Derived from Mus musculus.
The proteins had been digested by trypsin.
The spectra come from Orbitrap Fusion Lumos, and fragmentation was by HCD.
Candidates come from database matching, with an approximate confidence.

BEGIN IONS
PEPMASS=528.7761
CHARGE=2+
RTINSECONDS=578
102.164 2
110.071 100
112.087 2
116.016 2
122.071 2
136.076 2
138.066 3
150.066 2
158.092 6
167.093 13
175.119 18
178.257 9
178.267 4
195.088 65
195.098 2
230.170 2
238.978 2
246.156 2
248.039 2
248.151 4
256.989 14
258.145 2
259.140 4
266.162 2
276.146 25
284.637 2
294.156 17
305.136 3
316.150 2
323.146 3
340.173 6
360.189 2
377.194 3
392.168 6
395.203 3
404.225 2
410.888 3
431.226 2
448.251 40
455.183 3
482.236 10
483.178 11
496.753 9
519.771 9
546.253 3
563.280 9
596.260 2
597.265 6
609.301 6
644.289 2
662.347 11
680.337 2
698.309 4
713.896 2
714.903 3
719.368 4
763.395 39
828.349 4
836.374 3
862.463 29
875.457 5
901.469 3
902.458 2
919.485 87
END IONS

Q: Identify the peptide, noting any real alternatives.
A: HGVTVDATTR
Confidence: 99%

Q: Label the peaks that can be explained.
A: 110.071 imm(H) | 112.087 imm(R-NH3) | 158.092 y1-NH3 | 167.093 a2 | 175.119 y1 | 195.088 b2 | 258.145 internal GVT | 259.140 y2-NH3 | 266.162 a3 | 276.146 b3-H2O | 294.156 b3 | 316.150 internal TVD | 360.189 y3-NH3 | 377.194 b4-H2O | 395.203 b4 | 431.226 y4-NH3 | 448.251 y4 | 519.771 prec-H2O 2+ | 546.253 y5-NH3 | 563.280 y5 | 609.301 b6 | 662.347 y6 | 680.337 b7 | 763.395 y7 | 862.463 y8 | 901.469 y9-H2O | 902.458 y9-NH3 | 919.485 y9

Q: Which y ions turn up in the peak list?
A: y1, y4, y5, y6, y7, y8 and y9.